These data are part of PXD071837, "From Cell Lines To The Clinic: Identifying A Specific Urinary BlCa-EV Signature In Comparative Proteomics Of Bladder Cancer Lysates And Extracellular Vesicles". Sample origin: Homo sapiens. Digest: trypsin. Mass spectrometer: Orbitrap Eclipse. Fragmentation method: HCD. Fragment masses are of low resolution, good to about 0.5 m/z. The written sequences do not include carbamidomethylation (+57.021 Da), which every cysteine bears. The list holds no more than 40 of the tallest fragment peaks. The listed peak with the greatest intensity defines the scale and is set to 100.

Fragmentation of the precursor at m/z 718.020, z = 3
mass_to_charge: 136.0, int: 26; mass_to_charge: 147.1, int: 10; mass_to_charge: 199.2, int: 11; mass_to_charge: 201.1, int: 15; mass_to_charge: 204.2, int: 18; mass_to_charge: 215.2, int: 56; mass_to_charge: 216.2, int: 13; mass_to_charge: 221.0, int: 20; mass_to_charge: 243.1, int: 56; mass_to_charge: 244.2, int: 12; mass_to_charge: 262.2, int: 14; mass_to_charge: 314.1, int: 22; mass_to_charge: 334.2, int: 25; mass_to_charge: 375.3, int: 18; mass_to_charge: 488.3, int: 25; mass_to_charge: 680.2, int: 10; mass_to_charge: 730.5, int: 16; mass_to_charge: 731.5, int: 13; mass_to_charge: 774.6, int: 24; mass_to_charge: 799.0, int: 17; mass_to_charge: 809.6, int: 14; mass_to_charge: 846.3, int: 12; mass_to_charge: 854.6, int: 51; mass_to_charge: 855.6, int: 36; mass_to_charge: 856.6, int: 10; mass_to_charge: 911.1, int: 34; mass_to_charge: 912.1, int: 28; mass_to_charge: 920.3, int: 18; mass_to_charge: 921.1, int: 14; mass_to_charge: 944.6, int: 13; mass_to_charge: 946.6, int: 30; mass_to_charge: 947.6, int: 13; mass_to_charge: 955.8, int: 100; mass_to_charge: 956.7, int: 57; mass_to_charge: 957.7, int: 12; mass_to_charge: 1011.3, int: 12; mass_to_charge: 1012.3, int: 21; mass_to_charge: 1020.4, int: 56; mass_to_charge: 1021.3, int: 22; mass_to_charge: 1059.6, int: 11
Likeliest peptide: IEAELQDICNDVLELLDK with a sodium ion in place of a proton (+21.982 Da) (unlocalised)
Confidence: 90%
Source protein: 14-3-3 protein beta/alpha (YWHAB, P31946); Residues: 88-105; Organism: Homo sapiens; Measured neutral mass: 2151.038 Da
Annotated peaks: 147.1 is y1, 262.2 is y2, 375.3 is y3, 488.3 is y4, 730.5 is y6, 944.6 is y8, 799.0 is y13^2+, 920.3 is y15^2+, 955.8 is y16^2+, 1020.4 is y17^2+, 243.1 is b2, 314.1 is b3, 911.1 is y15-H2O^2+, 215.2 is a2